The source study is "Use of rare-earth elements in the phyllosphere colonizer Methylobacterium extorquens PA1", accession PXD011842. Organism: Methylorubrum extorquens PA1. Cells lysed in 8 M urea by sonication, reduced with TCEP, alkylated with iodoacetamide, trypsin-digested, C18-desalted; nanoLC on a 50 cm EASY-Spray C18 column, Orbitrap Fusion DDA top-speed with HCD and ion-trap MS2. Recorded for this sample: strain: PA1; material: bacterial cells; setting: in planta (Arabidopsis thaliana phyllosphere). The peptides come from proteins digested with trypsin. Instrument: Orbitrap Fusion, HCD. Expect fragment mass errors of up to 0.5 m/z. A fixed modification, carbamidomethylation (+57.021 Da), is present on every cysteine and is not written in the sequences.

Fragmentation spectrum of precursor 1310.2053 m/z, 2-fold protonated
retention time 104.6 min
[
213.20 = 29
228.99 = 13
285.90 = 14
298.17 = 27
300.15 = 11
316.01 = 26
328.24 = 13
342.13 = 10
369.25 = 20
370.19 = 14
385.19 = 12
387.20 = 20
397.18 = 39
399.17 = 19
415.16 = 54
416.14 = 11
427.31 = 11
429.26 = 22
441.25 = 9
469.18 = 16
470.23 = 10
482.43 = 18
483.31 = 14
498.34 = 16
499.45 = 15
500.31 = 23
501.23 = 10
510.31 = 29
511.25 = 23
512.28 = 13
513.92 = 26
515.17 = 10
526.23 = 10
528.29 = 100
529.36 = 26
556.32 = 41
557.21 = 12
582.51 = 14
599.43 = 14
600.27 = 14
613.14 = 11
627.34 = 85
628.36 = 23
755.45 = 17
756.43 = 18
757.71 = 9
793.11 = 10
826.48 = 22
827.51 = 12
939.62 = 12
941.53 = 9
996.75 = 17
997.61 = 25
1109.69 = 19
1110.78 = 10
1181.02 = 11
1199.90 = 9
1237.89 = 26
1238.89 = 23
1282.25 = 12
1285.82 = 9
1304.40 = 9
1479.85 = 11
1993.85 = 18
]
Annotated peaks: 556.32 y5, 755.45 y7 +QA, 826.48 y8 +A, 939.62 y9 +L, 1109.69 y11 +GL, 1479.85 y15, 316.01 b3 +EAD, 415.16 b4 +V, 528.29 b5 +L, 385.19 y3-NH3, 298.17 b3-H2O, 397.18 b4-H2O, 510.31 b5-H2O, 387.20 a4, 500.31 a5, 599.43 a6, 627.34 y6 or b6, 416.14 b4 13C, 529.36 b5 13C, 557.21 y5 13C, 827.51 y8 13C, 1110.78 y11 13C
Suggested sequence: EADVLVPTVTDEIGAGLLAQAGPNLR - 99%
Mods: none | Formula: C114H191N31O39 | Calculated mass: 2618.3915 Da | Bond coverage: 9 of 25 | Protein's organism: Methylorubrum extorquens | Observed mass: 2618.396 Da